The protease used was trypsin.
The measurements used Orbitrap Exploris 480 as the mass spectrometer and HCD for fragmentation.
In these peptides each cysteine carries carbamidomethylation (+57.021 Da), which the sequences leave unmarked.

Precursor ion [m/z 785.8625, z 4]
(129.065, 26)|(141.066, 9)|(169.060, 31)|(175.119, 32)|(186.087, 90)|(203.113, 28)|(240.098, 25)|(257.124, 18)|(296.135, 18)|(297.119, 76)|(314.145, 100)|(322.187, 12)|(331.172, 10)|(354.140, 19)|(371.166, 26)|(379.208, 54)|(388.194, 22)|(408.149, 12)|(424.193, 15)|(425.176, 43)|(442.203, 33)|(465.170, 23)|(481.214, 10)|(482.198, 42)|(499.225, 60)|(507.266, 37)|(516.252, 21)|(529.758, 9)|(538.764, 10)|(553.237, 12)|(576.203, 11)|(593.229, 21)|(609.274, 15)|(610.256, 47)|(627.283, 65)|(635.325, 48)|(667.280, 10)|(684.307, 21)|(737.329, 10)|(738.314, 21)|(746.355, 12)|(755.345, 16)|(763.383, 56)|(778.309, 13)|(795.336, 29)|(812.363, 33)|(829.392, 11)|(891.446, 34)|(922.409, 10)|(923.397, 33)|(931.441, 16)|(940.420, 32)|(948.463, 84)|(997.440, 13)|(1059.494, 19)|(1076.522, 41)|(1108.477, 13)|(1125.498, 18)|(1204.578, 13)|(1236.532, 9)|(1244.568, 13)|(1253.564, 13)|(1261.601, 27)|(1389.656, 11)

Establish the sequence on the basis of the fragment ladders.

Precursor: m/z 785.8625; charge: 4+; neutral mass: 3139.421 Da.

Reading from the C-terminal end, the y series starts at water plus a proton (19.018):
y1 175.119: +156.101 = R
y2 322.187: +147.068 = F
y3 379.208: +57.021 = G
y4 507.266: +128.058 = Q
y5 635.325: +128.059 = Q
y6 763.383: +128.058 = Q
y7 891.446: +128.063 = Q
y8 948.463: +57.017 = G
y9 1076.522: +128.059 = Q
y10 1204.578: +128.056 = Q
y11 1261.601: +57.023 = G
y12 1389.656: +128.055 = Q
Last y ion to whole peptide (MH+): 1750.77 = a gap, not read here

b-ion ladder, read starting at the N-terminus, from a single proton (1.007):
b2 186.087: +185.080 = possibly A + N, or G + Q (order not shown)
b3 314.145: +128.058 = Q
b4 371.166: +57.021 = G
b5 499.225: +128.059 = Q
b6 627.283: +128.058 = Q
b7 684.307: +57.024 = G
b8 812.363: +128.056 = Q
b9 940.420: +128.057 = Q
b10 997.440: +57.020 = G
b11 1125.498: +128.058 = Q
b12 1253.564: +128.066 = Q

b 1253.564 plus y 1389.656 differs from the neutral mass plus two protons by 498.22 = a gap, not read here

Partial sequence: <gap 185.080>QGQQGQQGQQ<gap 498.22>QGQQGQQQQGFR.

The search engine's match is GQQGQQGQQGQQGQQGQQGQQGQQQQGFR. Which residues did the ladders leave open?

Gap 185.080 -> GQ (185.080)
Gap 498.22 -> GQQGQ (498.219)
Whole peptide: calculated 3139.428 Da, measured 3139.421.

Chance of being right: 99%
Peak annotations: 169.06 [b2-17], 175.12 [y1], 186.09 [b2], 257.12 [internal-QQ], 296.14 [b3-18], 297.12 [b3-17], 314.15 [b3], 322.19 [y2], 354.14 [b4-17], 371.17 [b4], 379.21 [y3], 442.20 [internal-QQGQ], 481.21 [b5-18], 482.20 [b5-17], 499.23 [b5], 507.27 [y4], 538.76 [y9(2+)], 609.27 [b6-18], 610.26 [b6-17], 627.28 [b6], 635.33 [y5], 667.28 [b7-17], 684.31 [b7], 746.36 [y6-17], 763.38 [y6], 795.34 [b8-17], 812.36 [b8], 891.45 [y7], 922.41 [b9-18], 923.40 [b9-17], 931.44 [y8-17], 940.42 [b9], 948.46 [y8], 997.44 [b10], 1059.49 [y9-17], 1076.52 [y9], 1108.48 [b11-17], 1125.50 [b11], 1204.58 [y10], 1236.53 [b12-17], 1244.57 [y11-17], 1253.56 [b12], 1261.60 [y11], 1389.66 [y12]